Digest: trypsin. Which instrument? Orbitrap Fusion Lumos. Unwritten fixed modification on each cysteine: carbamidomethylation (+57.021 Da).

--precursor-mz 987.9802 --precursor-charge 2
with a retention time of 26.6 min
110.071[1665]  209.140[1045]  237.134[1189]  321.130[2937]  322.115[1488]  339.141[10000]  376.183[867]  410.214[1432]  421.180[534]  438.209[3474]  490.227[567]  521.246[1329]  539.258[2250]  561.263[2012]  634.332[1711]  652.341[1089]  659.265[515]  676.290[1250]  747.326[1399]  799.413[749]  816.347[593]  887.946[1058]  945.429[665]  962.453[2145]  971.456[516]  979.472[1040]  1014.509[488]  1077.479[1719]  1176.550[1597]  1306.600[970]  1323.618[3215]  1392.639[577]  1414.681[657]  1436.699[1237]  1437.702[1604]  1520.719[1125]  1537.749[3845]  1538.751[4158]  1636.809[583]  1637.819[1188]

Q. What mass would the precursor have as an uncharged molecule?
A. The value is 1973.946 Da, the product of (m/z − 1.00728) and 2.

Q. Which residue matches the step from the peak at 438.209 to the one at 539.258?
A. Subtraction gives 101.049, which matches the residue mass of threonine (T) (101.048).

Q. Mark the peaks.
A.
ion	m/z
y3 +NDK	376.18
y4 +N	490.23
y5 +A	561.26
y6 +D	676.29
y7 +A	747.33
y9 +SK	962.45
y10 +D	1077.48
y11 +V	1176.55
y12 +F	1323.62
y13 +L	1436.70
y14 +T	1537.75
y15 +V	1636.81
b3 +SNH	339.14
b4 +V	438.21
b5 +T	539.26
b6 +L	652.34
b7 +F	799.41
y6-NH3	659.27
y9-NH3	945.43
y12-NH3	1306.60
y14-NH3	1520.72
b3-H2O	321.13
b3-NH3	322.12
b4-NH3	421.18
b5-H2O	521.25
b6-H2O	634.33
a4	410.21
precursor-NH3^2	979.47
internal-HV-CO	209.14
internal-HV	237.13
Imm-H	110.07
y13+i	1437.70
y14+i	1538.75

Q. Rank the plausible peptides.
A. SNHVTLFVDSKADANNDK
Probability correct: 99%

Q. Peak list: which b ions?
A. b3, b4, b5, b6 and b7.

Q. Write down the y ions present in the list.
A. y3, y4, y5, y6, y7, y9, y10, y11, y12, y13, y14 and y15.

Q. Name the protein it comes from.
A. Large ribosomal subunit protein uL22 (rplV, A0A0H5B632), residues 119 to 136.